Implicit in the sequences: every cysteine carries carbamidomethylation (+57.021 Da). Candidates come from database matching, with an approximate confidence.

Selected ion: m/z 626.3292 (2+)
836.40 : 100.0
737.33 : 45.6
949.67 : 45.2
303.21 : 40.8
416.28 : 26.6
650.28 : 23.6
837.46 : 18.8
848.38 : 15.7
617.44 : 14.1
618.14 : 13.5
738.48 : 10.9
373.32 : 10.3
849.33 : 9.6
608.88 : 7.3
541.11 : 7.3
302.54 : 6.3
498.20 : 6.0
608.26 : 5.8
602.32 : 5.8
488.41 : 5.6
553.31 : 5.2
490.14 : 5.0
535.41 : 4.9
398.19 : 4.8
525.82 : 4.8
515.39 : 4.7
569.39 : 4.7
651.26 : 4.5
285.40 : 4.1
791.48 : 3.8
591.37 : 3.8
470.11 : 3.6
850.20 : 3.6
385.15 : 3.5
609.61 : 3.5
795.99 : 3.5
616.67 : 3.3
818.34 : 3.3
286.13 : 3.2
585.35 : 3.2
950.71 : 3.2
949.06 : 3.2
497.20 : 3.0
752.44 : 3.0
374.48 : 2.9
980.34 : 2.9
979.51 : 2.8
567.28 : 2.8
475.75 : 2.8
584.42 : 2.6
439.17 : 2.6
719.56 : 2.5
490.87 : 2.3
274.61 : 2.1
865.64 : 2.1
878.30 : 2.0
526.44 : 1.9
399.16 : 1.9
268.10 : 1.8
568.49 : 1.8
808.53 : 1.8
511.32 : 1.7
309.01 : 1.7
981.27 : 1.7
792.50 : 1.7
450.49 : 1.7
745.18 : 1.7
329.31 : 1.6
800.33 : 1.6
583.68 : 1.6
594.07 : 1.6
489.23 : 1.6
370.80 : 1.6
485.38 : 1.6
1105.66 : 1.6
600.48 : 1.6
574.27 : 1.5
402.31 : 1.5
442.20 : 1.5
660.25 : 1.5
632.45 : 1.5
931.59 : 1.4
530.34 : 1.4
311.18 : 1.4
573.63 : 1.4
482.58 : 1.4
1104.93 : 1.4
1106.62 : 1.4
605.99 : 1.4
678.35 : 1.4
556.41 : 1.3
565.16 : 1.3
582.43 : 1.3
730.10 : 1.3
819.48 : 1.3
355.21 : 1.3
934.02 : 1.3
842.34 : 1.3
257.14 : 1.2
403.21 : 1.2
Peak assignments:
553.31	y_5
650.28	y_6 +P
737.33	y_7 +S
949.67	y_9 +IV
303.21	b_3 +NGM
515.39	b_5 +IV
602.32	b_6 +S
286.13	b_3-NH3
497.20	b_5-H2O
498.20	b_5-NH3
584.42	b_6-H2O
585.35	b_6-NH3
416.28	y_4 or b_4
836.40	y_8 or b_8
617.44	prec-H2O^2
618.14	prec-NH3^2
651.26	y_6+i
738.48	y_7+i
950.71	y_9+i
Potential peptides:
* NGMIVSPHPTAK	very high
Calculated monoisotopic mass: 1250.6441 Da
Error: -0.2 ppm
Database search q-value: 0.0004
Neutral mass: 1250.644 Da
Order taken from the database: N1-M3, I4-V5, H8-K12

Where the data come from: The study's record names Acetobacterium wieringae and Anaerotignum neopropionicum DSM 3847. Conditions of this sample: strain: Acetobacterium wieringae strain JM + Anaerotignum neopropionicum DSM 3847; material: cell pellet; treatment: carbon monoxide with 20 mM acetate; medium: basal medium with 1 mM formate, 0.1 g/L yeast extract, 20 mM acetate, CO/N2/CO2 (50:30:20) headspace; time: day 15; extract: SDS lysate, in-gel trypsin digest; fraction: gel slice 1. The sample was digested using trypsin. Instrument used: LTQ Orbitrap. Fragmentation used: CID. Fragment m/z values are accurate only to about 0.5.